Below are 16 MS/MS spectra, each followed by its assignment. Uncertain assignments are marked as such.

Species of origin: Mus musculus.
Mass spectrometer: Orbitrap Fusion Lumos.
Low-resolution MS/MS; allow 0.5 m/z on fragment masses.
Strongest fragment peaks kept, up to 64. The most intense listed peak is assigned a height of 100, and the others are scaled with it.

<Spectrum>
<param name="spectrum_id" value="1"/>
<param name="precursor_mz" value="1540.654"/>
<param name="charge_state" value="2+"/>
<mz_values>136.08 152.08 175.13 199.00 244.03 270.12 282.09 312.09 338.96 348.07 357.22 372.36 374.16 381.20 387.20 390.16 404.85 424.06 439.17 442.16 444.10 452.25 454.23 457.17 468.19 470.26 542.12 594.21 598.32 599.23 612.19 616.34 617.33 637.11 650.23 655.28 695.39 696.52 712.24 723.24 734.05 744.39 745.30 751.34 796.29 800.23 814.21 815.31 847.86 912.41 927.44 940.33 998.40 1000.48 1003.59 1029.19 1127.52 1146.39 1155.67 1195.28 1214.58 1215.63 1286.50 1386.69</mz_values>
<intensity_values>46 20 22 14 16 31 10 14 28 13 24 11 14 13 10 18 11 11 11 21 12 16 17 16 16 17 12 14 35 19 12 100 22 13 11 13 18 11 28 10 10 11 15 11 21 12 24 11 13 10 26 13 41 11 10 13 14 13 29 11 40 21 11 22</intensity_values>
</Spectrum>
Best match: unknown

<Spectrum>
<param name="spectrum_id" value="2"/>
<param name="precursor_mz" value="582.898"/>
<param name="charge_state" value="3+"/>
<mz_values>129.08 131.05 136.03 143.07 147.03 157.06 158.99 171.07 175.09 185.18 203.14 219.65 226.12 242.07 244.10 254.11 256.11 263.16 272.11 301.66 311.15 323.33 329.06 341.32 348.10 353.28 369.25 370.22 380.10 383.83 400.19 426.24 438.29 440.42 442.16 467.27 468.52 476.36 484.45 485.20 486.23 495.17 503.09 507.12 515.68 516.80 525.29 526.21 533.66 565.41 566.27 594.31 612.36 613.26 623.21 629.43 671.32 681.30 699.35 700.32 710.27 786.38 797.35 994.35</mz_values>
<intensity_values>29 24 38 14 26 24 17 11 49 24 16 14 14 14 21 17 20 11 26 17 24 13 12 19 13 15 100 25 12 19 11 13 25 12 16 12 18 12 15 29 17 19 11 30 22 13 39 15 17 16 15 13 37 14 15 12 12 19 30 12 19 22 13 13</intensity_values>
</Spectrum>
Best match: ASDSGPSSSSSSSSS[+79.9663]PPR (prob. 0.95)
Modifications: phosphorylation on S15
Calculated monoisotopic mass: 1745.6741 Da
Source protein: Drebrin (Dbn1, Q9QXS6)
Ions assigned: 131.05 = a2, 157.06 = y1-H2O, 158.99 = b2, 175.09 = y1, 185.18 = y3++, 254.11 = y2-H2O, 256.11 = b3-H2O, 272.11 = y2, 369.25 = y3, 370.22 = y3 M+1, 438.29 = y4-H3PO4, 525.29 = y5-H3PO4, 526.21 = y5-H3PO4 M+1, 612.36 = y6-H3PO4, 613.26 = y6-H3PO4 M+1, 623.21 = y5, 699.35 = y7-H3PO4, 700.32 = y7-H3PO4 M+1, 710.27 = y6, 786.38 = y8-H3PO4, 797.35 = y7

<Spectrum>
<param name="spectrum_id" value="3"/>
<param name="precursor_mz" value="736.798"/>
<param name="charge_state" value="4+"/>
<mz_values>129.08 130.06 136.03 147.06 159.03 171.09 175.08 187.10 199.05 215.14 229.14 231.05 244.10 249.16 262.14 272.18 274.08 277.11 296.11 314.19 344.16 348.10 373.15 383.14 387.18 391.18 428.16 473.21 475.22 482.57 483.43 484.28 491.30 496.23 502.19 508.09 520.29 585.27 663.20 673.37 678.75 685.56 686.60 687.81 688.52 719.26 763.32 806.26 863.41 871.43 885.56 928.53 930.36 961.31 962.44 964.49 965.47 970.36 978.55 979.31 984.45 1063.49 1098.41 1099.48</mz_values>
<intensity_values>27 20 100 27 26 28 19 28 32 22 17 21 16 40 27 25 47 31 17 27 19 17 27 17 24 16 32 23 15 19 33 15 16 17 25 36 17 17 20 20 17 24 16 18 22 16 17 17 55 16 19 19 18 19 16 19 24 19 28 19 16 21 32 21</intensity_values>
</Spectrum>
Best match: EFITGDVEPTDAES[+79.9663]AWHSENEEEDK (prob. 0.55); EFITGDVEPTDAESAWHS[+79.9663]ENEEEDK (prob. 0.30); EFITGDVEPT[+79.9663]DAESAWHSENEEEDK (prob. 0.10)
Too few site-determining ions to place the modification firmly.
Source protein: Nucleosome assembly protein 1-like 4 (Nap1l4, Q78ZA7)
Ions assigned under the best match: 129.08 = y1-H2O, 147.06 = y1, 159.03 = imm W, 244.10 = y2-H2O, 249.16 = a2, 262.14 = y2, 277.11 = b2, 391.18 = y3, 473.21 = b4-H2O, 491.30 = b4, 502.19 = y4-H2O, 520.29 = y4, 663.20 = b6, 685.56 = y17+++, 763.32 = y6, 863.41 = a8, 928.53 = y15++, 961.31 = y8-H2O, 1098.41 = y9-H2O, 1099.48 = y9-H2O M+1

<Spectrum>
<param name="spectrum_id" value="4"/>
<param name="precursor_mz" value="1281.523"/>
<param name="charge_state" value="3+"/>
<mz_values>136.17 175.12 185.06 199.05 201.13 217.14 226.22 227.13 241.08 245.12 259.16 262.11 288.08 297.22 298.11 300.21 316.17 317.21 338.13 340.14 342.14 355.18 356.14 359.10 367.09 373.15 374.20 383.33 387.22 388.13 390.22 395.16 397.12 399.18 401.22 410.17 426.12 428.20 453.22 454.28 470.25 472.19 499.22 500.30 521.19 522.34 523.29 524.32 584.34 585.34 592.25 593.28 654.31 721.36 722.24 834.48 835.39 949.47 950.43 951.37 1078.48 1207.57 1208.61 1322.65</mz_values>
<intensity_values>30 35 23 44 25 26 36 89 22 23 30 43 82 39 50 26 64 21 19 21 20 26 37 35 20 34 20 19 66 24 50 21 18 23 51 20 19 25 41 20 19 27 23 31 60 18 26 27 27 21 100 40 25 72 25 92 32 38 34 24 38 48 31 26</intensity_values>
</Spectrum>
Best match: not identified

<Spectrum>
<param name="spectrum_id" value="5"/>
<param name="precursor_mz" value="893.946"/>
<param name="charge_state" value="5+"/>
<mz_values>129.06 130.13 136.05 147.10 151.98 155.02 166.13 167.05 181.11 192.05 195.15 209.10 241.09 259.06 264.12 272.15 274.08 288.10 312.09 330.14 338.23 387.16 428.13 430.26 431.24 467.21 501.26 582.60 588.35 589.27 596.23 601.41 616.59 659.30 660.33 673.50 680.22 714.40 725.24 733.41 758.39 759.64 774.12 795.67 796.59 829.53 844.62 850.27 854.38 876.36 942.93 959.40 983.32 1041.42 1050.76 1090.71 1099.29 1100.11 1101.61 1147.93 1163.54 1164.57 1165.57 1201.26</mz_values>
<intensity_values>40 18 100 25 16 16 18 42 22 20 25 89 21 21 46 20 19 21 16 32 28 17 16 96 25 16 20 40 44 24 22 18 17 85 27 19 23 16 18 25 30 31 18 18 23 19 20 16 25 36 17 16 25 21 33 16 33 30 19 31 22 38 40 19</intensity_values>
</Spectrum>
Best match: none found

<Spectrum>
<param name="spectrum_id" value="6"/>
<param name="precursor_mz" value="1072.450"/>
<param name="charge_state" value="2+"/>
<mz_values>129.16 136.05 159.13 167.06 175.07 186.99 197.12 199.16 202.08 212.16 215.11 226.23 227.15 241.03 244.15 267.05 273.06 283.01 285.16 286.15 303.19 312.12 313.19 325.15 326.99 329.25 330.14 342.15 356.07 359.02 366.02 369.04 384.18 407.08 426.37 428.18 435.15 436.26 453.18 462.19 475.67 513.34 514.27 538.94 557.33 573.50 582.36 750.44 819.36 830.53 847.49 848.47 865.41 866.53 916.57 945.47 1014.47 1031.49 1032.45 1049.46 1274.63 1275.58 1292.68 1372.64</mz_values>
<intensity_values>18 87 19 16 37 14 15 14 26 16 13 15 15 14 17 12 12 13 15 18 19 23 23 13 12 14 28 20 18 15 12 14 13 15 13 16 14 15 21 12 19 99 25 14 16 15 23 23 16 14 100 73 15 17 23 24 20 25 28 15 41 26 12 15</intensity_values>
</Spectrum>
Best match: NSAGGTS[+79.9663]VGWDSPPAS[+79.9663]PLQR (prob. 0.65); NSAGGT[+79.9663]SVGWDSPPAS[+79.9663]PLQR (prob. 0.20); NSAGGTSVGWDS[+79.9663]PPAS[+79.9663]PLQR (prob. 0.15)
Too few site-determining ions to place the modification firmly.
Source protein: Alpha-1-syntrophin (Snta1, Q61234)
Ions assigned under the best match: 159.13 = imm W, 175.07 = y1, 202.08 = b2, 273.06 = b3, 285.16 = y2-H2O, 286.15 = y2-NH3, 303.19 = y2, 312.12 = b4-H2O, 330.14 = b4, 513.34 = y4, 514.27 = y4 M+1, 557.33 = b7-H3PO4, 582.36 = y5-H3PO4, 750.44 = y7-H3PO4, 830.53 = y15-H3PO4++ or y7-H2O, 847.49 = y8-H3PO4, 945.47 = y8, 1014.47 = b11-H3PO4 or y9-H2O, 1032.45 = y9, 1049.46 = y10-H3PO4, 1292.68 = y12-H3PO4, 1372.64 = y12-H2O

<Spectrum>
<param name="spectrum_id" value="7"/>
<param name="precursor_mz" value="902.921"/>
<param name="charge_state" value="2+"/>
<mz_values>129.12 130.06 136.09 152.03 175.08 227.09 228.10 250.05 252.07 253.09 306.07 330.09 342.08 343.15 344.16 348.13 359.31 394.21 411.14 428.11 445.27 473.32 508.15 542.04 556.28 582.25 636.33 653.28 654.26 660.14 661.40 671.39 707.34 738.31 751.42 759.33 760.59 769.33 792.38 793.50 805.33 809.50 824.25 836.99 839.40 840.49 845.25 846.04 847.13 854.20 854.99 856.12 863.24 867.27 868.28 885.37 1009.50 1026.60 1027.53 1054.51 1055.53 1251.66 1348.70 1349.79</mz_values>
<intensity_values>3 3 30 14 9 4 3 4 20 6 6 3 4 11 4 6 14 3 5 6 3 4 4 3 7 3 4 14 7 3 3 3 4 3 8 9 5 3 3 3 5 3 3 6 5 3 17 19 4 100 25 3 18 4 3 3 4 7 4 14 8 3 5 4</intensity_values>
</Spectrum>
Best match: RADLNQGIGEPQS[+79.9663]PSR (prob. 0.98)
Modifications: phosphorylation on S13
Calculated monoisotopic mass: 1803.8265 Da
Source protein: EF-hand domain-containing protein D2 (Efhd2, Q9D8Y0)
Ions assigned: 129.12 = a1, 175.08 = y1, 228.10 = b2, 342.08 = y3-NH3, 343.15 = b3, 359.31 = y3, 508.15 = y4-H2O, 556.28 = y5-H3PO4, 636.33 = y5-H2O, 653.28 = y6-H3PO4, 654.26 = y5, 738.31 = b7-NH3, 751.42 = y6, 839.40 = y8-H3PO4, 854.20 = p-H3PO4++, 863.24 = y7-NH3, 1009.50 = y10-H3PO4, 1026.60 = a10, 1054.51 = b10, 1055.53 = b10 M+1, 1348.70 = b13-H3PO4, 1349.79 = b13-H3PO4 M+1

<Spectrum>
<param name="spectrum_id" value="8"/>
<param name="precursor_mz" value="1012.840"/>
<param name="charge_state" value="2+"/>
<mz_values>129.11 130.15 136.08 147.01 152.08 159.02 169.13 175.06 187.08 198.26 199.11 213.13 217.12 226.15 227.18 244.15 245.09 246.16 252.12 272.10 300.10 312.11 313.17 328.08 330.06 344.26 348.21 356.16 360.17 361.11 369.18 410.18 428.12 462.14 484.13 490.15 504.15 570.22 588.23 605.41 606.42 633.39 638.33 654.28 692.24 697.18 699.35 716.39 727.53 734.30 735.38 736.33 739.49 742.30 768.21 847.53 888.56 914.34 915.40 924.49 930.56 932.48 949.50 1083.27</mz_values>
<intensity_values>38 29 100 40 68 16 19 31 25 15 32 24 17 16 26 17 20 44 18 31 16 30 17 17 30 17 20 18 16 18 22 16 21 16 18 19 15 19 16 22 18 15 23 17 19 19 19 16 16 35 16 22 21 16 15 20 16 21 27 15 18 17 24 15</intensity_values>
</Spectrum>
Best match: unidentified

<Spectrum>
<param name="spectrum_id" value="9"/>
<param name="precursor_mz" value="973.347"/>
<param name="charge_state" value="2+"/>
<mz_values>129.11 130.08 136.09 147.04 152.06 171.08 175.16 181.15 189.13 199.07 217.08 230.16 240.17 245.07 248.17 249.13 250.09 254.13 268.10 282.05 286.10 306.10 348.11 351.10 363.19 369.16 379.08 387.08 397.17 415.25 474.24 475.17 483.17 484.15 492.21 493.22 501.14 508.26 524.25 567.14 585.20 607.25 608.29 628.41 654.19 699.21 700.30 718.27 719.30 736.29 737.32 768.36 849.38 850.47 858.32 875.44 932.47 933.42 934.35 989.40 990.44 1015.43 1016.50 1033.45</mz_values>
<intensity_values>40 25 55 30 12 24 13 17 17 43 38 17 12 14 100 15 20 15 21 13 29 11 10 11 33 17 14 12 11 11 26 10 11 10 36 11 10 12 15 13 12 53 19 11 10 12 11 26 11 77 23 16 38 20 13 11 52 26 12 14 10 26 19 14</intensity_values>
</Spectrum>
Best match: ESSES[+79.9663]TNTT[+79.9663]IEDEDTK (prob. 0.20); ESSES[+79.9663]TNT[+79.9663]TIEDEDTK (prob. 0.15); ESS[+79.9663]ESTNTT[+79.9663]IEDEDTK (prob. 0.10); ESS[+79.9663]ESTNT[+79.9663]TIEDEDTK (prob. 0.10)
Too few site-determining ions to place the modification firmly.
Ions assigned under the best match: 129.11 = y1-H2O, 147.04 = y1, 189.13 = a2, 199.07 = b2-H2O, 217.08 = b2, 230.16 = y2-H2O, 248.17 = y2, 286.10 = b3-H2O, 363.19 = y3, 474.24 = y4-H2O, 492.21 = y4, 493.22 = y4 M+1, 607.25 = y5, 608.29 = y5 M+1, 718.27 = y6-H2O, 736.29 = y6, 737.32 = y6 M+1, 849.38 = y7, 850.47 = y7 M+1, 932.47 = y8-H3PO4, 933.42 = y8-H3PO4 M+1, 1033.45 = y9-H3PO4

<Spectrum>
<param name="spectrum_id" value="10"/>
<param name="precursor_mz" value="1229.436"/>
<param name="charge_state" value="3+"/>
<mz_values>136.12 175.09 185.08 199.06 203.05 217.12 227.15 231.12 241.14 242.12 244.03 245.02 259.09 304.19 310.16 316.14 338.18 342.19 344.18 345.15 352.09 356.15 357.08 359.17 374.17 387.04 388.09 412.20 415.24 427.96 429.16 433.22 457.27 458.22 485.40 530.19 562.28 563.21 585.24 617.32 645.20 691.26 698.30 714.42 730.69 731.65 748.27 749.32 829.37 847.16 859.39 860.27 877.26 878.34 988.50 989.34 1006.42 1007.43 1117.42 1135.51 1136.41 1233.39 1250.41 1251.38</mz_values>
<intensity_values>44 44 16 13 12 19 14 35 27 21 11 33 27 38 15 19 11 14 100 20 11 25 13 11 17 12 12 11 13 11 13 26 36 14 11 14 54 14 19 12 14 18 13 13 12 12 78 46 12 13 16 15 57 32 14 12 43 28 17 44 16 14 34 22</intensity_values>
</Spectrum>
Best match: DDLLQLYS[+79.9663]DSDDDDDEEDEEDEEEGEEEER (prob. 0.65); DDLLQLYSDS[+79.9663]DDDDDEEDEEDEEEGEEEER (prob. 0.30)
Too few site-determining ions to place the modification firmly.
Source protein: Huntingtin-associated protein 1 (Hap1, O35668)
Ions assigned under the best match: 136.12 = imm Y, 175.09 = y1, 203.05 = a2, 217.12 = y3++, 231.12 = b2, 304.19 = y2, 316.14 = a3, 344.18 = b3, 415.24 = y3-H2O, 433.22 = y3, 457.27 = b4, 458.22 = b4 M+1, 562.28 = y4, 563.21 = y4 M+1, 585.24 = b5, 691.26 = y5, 698.30 = b6, 748.27 = y6, 749.32 = y6 M+1, 859.39 = y7-H2O, 877.26 = y7, 878.34 = y7 M+1, 1006.42 = y8, 1007.43 = y8 M+1, 1117.42 = y9-H2O, 1135.51 = y9, 1136.41 = y9 M+1, 1250.41 = y10, 1251.38 = y10 M+1

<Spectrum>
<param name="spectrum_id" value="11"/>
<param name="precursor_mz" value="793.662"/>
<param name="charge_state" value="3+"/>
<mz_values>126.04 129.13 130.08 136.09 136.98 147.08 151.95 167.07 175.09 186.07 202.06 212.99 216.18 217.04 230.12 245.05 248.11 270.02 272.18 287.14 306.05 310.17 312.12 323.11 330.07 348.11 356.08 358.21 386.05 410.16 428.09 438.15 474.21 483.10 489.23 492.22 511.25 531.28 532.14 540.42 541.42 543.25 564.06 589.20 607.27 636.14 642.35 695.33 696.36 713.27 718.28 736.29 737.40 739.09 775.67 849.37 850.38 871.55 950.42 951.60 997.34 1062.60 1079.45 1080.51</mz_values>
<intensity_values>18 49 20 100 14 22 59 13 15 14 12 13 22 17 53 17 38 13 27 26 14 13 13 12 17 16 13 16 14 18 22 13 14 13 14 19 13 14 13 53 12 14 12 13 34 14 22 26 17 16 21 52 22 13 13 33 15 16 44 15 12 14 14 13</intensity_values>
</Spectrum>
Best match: NDGVKESS[+79.9663]ESTNTTIEDEDTK (prob. 0.30); NDGVKESSES[+79.9663]TNTTIEDEDTK (prob. 0.25); NDGVKES[+79.9663]SESTNTTIEDEDTK (prob. 0.15); NDGVKESSEST[+79.9663]NTTIEDEDTK (prob. 0.15)
Too few site-determining ions to place the modification firmly.
Source protein: Calcium/calmodulin-dependent protein kinase type II subunit alpha (Camk2a, P11798)
Ions assigned under the best match: 129.13 = y1-H2O, 147.08 = y1, 202.06 = a2, 230.12 = b2, 248.11 = y2, 270.02 = b3-NH3, 287.14 = b3, 358.21 = a4, 474.21 = y4-H2O, 492.22 = y4, 589.20 = y5-H2O, 607.27 = y5, 713.27 = b7-NH3, 718.28 = y6-H2O, 736.29 = y6, 737.40 = y6 M+1, 849.37 = y7, 850.38 = y7 M+1, 950.42 = y8, 951.60 = y8 M+1, 997.34 = y17++

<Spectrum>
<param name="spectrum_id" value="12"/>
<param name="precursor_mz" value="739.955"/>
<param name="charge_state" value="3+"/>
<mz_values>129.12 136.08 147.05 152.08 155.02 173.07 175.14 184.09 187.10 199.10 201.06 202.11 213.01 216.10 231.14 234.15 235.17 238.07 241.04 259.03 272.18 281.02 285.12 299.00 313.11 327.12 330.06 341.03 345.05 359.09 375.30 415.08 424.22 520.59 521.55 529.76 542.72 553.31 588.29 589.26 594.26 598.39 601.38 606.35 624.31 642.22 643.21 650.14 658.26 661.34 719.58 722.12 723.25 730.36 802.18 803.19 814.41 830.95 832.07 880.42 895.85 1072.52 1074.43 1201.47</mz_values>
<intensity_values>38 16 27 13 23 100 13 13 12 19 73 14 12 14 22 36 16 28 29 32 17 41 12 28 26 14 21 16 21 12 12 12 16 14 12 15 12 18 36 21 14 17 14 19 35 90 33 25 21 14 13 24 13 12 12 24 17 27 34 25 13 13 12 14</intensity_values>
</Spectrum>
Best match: not identified

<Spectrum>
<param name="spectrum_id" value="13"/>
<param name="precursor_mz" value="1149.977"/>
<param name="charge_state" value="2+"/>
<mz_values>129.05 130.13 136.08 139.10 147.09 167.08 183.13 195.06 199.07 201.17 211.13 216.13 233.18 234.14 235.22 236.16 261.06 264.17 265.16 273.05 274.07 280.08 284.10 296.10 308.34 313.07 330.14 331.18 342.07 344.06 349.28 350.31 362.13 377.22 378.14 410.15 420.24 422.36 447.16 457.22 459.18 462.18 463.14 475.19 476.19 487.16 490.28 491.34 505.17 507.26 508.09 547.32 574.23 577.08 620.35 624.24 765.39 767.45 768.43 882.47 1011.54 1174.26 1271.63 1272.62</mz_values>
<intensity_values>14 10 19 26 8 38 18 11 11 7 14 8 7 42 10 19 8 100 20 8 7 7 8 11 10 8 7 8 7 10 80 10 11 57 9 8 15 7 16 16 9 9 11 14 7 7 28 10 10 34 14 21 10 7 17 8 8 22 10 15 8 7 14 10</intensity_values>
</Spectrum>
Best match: S[+79.9663]PPLLGSES[+79.9663]PYEDFLSADSK (prob. 0.75); S[+79.9663]PPLLGS[+79.9663]ESPYEDFLSADSK (prob. 0.20)
Too few site-determining ions to place the modification firmly.
Source protein: Microtubule-associated protein 1B (Map1b, P14873)
Ions assigned under the best match: 129.05 = y1-H2O, 136.08 = imm Y, 147.09 = y1, 167.08 = b2-H3PO4, 216.13 = y2-H2O, 234.14 = y2, 264.17 = b3-H3PO4, 331.18 = y3-H2O, 344.06 = b3-H2O, 349.28 = y3, 350.31 = y3 M+1, 362.13 = b3, 377.22 = b4-H3PO4, 378.14 = b4-H3PO4 M+1, 420.24 = y4, 447.16 = a4, 457.22 = b4-H2O, 475.19 = b4, 490.28 = b5-H3PO4 or y5-NH3, 507.26 = y5, 508.09 = y5 M+1, 547.32 = b6-H3PO4, 620.35 = y6, 767.45 = y7, 768.43 = y7 M+1, 882.47 = y8, 1011.54 = y9, 1271.63 = y11, 1272.62 = y11 M+1

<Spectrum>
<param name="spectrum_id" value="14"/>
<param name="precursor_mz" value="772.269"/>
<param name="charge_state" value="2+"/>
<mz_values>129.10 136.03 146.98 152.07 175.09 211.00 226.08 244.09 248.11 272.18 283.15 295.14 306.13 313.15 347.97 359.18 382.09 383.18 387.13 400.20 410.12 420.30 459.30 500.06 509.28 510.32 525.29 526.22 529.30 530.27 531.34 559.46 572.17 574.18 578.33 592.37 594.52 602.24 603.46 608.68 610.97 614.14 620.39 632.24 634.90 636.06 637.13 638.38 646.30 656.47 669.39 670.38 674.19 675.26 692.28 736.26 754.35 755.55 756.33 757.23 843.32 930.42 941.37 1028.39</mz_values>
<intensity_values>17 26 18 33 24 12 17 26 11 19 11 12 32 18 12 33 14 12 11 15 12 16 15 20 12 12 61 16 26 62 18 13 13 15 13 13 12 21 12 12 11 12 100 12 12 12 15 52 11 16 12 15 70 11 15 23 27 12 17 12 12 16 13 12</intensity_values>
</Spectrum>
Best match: SSS[+79.9663]SSSSSGSPS[+79.9663]PSR (prob. 0.25); SSS[+79.9663]SSSSSGS[+79.9663]PSPSR (prob. 0.20); S[+79.9663]SSSSSSSGSPS[+79.9663]PSR (prob. 0.15); SS[+79.9663]SSSSSSGSPS[+79.9663]PSR (prob. 0.10)
Too few site-determining ions to place the modification firmly.
Ions assigned under the best match: 146.98 = a2, 175.09 = b2 or y1, 244.09 = b3-H3PO4 or y2-H2O, 359.18 = y3, 525.29 = y5-H3PO4, 669.39 = y7-H3PO4, 692.28 = y6-H2O, 736.26 = b9-H3PO4, 756.33 = y8-H3PO4, 843.32 = y9-H3PO4, 930.42 = y10-H3PO4, 941.37 = y9, 1028.39 = y10

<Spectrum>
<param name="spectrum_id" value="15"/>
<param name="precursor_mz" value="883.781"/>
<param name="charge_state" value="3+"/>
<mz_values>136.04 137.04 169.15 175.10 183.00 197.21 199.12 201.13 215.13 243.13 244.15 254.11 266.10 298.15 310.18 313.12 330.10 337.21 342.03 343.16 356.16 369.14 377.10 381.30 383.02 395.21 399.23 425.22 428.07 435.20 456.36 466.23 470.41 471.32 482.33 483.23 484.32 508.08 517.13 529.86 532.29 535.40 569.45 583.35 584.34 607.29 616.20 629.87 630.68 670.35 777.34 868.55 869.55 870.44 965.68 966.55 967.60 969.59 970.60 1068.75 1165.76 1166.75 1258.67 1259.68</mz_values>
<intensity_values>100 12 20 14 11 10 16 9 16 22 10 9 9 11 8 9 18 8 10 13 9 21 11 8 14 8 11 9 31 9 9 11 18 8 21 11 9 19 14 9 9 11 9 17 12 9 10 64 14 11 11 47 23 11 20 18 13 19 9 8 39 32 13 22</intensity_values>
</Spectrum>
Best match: ELILS[+79.9663]SEPS[+79.9663]PAVTPVTPTTLIAPR (prob. 0.45); ELILSS[+79.9663]EPS[+79.9663]PAVTPVTPTTLIAPR (prob. 0.30); ELILSSEPS[+79.9663]PAVT[+79.9663]PVTPTTLIAPR (prob. 0.10); ELILS[+79.9663]SEPSPAVT[+79.9663]PVTPTTLIAPR (prob. 0.05)
Too few site-determining ions to place the modification firmly.
Source protein: Sorting nexin-2 (Snx2, Q9CWK8)
Ions assigned under the best match: 175.10 = y1, 215.13 = a2, 243.13 = b2, 343.16 = y3, 356.16 = b3, 456.36 = y4, 569.45 = y5, 583.35 = y11++, 670.35 = y6, 868.55 = y8, 869.55 = y8 M+1, 969.59 = y9, 970.60 = y9 M+1, 1068.75 = y10, 1165.76 = y11, 1166.75 = y11 M+1

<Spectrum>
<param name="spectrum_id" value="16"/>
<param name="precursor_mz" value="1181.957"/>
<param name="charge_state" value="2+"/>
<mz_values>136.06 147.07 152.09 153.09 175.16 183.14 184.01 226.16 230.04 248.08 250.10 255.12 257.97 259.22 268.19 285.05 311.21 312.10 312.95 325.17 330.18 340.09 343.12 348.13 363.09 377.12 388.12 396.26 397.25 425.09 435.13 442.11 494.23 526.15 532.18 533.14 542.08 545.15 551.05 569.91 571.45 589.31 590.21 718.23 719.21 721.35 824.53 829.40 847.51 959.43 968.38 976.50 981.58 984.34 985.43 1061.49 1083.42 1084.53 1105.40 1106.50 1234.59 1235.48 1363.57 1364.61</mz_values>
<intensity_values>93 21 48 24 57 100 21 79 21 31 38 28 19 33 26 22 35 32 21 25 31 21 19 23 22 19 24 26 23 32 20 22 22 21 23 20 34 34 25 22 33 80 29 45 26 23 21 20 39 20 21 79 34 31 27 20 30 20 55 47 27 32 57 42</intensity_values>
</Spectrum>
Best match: unknown